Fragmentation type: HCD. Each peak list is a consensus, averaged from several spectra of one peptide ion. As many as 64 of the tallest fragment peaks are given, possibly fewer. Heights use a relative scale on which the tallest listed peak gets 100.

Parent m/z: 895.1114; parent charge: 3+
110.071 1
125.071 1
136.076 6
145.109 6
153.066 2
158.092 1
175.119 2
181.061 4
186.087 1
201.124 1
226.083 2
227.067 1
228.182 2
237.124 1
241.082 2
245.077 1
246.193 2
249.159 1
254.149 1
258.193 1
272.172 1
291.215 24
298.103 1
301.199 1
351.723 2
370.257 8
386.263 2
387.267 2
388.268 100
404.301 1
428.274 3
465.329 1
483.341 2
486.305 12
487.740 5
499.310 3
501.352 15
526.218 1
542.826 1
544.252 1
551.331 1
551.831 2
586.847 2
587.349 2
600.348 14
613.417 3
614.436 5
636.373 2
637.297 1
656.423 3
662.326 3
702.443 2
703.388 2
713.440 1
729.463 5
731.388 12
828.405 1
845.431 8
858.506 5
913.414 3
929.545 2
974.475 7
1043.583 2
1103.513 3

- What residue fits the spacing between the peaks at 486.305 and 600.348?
  gap=114.043; residue=asparagine (N); residue mass=114.043

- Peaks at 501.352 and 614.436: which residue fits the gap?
  Spacing 113.084 -> leucine or isoleucine (L/I), residue mass 113.084.

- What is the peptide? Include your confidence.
  (itraq4)-LLDNMNEEC(cam)TYLNAEDILPK(itraq4)
Probability correct: 99%

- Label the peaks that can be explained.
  [(136.076, "imm(Y)"), (145.109, "tag ion"), (158.092, "internal NA-CO"), (186.087, "internal NA"), (227.067, "internal ED-H2O"), (245.077, "internal ED"), (258.193, "b1"), (291.215, "y1"), (370.257, "y2-H2O"), (388.268, "y2"), (483.341, "y3-H2O"), (486.305, "b3"), (501.352, "y3"), (600.348, "b4"), (614.436, "y4"), (703.388, "a5"), (729.463, "y5"), (731.388, "b5"), (828.405, "b6-NH3"), (845.431, "b6"), (858.506, "y6"), (929.545, "y7"), (974.475, "b7"), (1043.583, "y8"), (1103.513, "b8")]

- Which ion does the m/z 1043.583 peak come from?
  Assignment for m/z 1043.583: y8, i.e. the last 8 residues (NAEDILPK), charge 1+.